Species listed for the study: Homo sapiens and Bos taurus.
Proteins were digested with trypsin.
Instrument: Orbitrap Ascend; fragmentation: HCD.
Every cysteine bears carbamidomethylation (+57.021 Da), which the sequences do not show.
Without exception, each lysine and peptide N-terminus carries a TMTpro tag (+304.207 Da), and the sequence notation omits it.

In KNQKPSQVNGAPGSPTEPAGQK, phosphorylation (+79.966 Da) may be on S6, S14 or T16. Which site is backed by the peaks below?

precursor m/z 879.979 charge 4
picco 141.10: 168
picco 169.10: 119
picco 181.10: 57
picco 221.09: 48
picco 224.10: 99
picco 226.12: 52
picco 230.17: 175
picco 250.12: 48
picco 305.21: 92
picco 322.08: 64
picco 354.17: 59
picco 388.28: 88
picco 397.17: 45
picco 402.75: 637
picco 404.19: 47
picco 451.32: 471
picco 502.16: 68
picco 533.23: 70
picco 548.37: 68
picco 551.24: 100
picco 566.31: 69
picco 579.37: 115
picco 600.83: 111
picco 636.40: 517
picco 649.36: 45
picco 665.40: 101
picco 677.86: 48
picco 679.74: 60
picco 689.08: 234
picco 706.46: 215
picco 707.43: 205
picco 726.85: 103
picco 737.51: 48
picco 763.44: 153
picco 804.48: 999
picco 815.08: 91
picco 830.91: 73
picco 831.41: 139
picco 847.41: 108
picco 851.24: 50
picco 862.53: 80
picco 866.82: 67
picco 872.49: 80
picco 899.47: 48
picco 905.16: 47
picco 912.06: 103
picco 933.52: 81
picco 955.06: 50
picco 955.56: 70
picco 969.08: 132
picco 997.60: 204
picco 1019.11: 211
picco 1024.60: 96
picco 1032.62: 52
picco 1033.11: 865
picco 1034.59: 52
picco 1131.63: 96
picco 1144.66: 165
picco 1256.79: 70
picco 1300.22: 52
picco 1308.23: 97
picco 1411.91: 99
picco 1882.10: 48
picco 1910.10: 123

A fit to y8++ at 566.31 and y8 at 1131.63 is obtained with S14 and not with T16. It is S14, and not S6, that fits b11+++ at 689.08, b10++ at 997.60 and b11++ at 1033.11. KNQKPSQVNGAPGS[Phospho]PTEPAGQK, with S14 as the site.

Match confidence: 0.99
Explained peaks:
| m/z | ion |
|---|---|
| 141.10 | internal AP-CO |
| 169.10 | internal AP |
| 226.12 | internal GAP |
| 305.21 | whole tag |
| 322.08 | internal PGS[Phospho] |
| 354.17 | internal PAGQ |
| 402.75 | y5++ |
| 451.32 | y1 |
| 566.31 | y8++ |
| 579.37 | y2 |
| 600.83 | y9-H3PO4++ |
| 636.40 | y3 |
| 665.40 | b10+++ |
| 677.86 | y11-H3PO4++ |
| 689.08 | b11+++ |
| 706.46 | b4++ |
| 707.43 | y4 |
| 726.85 | y11++ |
| 737.51 | b1 |
| 804.48 | y5 |
| 862.53 | b7++ |
| 912.06 | b8++ |
| 933.52 | y6 |
| 969.08 | b9++ |
| 997.60 | b10++ |
| 1024.60 | b11-NH3++ |
| 1033.11 | b11++ |
| 1131.63 | y8 |
| 1144.66 | b14-H3PO4++ |
| 1308.23 | b17-H3PO4++ |
| 1411.91 | b4 |